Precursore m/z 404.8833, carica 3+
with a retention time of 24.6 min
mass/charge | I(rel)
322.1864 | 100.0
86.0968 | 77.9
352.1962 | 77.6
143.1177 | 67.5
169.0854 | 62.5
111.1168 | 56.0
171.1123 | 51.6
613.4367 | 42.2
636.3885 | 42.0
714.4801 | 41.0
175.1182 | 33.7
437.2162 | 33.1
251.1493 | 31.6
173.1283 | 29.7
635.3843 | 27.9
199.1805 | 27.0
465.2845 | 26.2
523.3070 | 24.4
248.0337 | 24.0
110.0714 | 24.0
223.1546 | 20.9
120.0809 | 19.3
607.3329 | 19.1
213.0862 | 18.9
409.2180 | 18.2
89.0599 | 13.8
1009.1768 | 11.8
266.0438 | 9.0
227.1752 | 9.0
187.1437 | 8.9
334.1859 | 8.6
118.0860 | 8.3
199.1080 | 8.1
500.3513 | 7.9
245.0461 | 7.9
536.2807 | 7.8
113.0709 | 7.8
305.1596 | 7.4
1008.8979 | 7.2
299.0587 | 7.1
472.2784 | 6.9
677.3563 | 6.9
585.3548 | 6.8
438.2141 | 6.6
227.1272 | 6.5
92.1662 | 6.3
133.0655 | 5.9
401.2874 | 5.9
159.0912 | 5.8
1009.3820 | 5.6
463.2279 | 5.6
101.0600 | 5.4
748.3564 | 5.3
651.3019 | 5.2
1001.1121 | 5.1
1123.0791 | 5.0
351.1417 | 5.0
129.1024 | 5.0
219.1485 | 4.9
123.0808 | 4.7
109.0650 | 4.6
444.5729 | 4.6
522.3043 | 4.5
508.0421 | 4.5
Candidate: TLHIPDVDFR (99%)
PTMs: none
Formula: C55H85N15O16
Calculated monoisotopic mass: 1211.6299 Da
From protein: Phosphatidylinositol-specific phospholipase C1-like protein (CCNA_03020, A0A0H3CC17)
Protein positions: 129-138
Taxon: Caulobacter vibrioides
Neutral mass: 1211.628 Da
Residues whose order the peaks leave open: T1-H3
Peaks accounted for: 86.0968 (Imm-L/I), 110.0714 (Imm-H), 120.0809 (Imm-F), 175.1182 (y1), 187.1437 (a2), 305.1596 (y2-NH3), 322.1864 (y2), 334.1859 (b3-H2O), 352.1962 (b3), 437.2162 (y3), 463.2279 (internal-HIPD), 465.2845 (b4), 536.2807 (y4), 651.3019 (y5), 677.3563 (b6), 748.3564 (y6)

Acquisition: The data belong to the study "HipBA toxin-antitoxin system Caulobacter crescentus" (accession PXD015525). Organism: Caulobacter vibrioides NA1000. Recorded for this sample: strain: NA1000; material: cells; genotype: wild type; time: exponential phase; medium: PYE; extract: SCX fraction, IMAC phosphopeptide enrichment. The digestion used trypsin. How were the spectra acquired? On Q Exactive, using HCD.